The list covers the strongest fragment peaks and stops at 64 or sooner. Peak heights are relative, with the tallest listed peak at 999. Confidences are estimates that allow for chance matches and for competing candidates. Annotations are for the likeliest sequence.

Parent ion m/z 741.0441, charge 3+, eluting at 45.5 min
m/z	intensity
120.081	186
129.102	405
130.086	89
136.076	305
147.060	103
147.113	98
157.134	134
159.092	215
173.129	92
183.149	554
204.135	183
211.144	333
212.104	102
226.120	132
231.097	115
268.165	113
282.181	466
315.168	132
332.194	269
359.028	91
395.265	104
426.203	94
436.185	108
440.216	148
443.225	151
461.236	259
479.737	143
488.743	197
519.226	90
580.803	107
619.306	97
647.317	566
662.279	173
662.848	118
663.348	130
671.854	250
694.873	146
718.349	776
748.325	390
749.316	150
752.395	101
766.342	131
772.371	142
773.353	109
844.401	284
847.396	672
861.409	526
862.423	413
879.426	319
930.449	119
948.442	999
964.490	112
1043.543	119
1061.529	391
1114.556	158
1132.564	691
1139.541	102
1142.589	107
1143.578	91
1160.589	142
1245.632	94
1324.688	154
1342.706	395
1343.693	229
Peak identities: y1 (147.113), y2 (204.135), y3 (332.194), y4 (461.236), y5 (647.317), y6 (718.349), y7 (847.396), y8 (948.442), y9 (1061.529), y10 (1132.564), y11 (1245.632), y12 (1342.706), y12++ (671.854), b4 (436.185), b8 (766.342), b9 (879.426), b12 (1160.589), y1-H2O (129.102), y1-NH3 (130.086), y3-NH3 (315.168), y4-H2O (443.225), y10-H2O (1114.556), y12-H2O (1324.688), y12-H2O++ (662.848), y12-NH3++ (663.348), b5-H2O (519.226), b7-NH3 (662.279), b8-H2O (748.325), b8-NH3 (749.316), b9-H2O (861.409), b12-H2O (1142.589), b12-NH3 (1143.578), int IP-CO (183.149), int IP (211.144), int TE (231.097), int PIA (282.181), int IPIA (395.265), Y immonium (136.076), W immonium (159.092)
Hits:
1. YGNTTAASIPIALTEAWEQGK [very strong, 99%]
Mods: none; Molecular formula: C99H153N25O33; Precursor mass error: +1.9 ppm; Backbone bonds with an ion: 14 of 20; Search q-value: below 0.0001; Precursor neutral mass: 2220.110 Da; Order not shown by the fragments: Y1-T4, T5-S8

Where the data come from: The study's record names Cellulophaga lytica and Pseudosulfitobacter pseudonitzschiae. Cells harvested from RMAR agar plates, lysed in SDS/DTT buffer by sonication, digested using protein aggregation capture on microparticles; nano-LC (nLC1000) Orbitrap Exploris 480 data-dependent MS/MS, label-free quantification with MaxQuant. Conditions of this sample: material: cells from agar colonies; medium: RMAR agar (1.2% agar). Proteins were cut into peptides with trypsin. Peptides were fragmented with HCD and the spectra were recorded on Orbitrap Exploris 480.